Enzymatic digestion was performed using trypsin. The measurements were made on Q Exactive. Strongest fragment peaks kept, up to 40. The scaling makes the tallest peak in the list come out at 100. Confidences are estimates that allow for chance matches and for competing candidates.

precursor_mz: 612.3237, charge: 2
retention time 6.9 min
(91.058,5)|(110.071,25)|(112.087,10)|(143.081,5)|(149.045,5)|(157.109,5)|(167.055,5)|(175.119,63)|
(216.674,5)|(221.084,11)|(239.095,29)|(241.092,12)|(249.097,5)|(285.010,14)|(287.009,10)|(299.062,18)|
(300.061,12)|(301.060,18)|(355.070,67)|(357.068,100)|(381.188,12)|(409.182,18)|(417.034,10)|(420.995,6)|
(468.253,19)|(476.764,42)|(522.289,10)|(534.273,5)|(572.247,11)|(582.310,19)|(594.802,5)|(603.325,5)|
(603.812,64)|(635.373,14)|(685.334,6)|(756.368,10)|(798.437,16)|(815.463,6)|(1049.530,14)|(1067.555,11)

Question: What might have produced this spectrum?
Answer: AAEHYLAHRR
Confidence: near certain, 99%

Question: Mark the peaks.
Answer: 110.071 is immonium H, 112.087 is immonium R-NH3, 143.081 is b2, 157.109 is y1-H2O, 175.119 is y1, 381.188 is a4, 409.182 is b4, 468.253 is y7-NH3++, 476.764 is y7++, 522.289 is y4-NH3, 572.247 is b5, 603.812 is precursor-NH3++, 635.373 is y5-NH3, 685.334 is b6, 756.368 is b7, 798.437 is y6-NH3, 815.463 is y6, 1049.530 is b9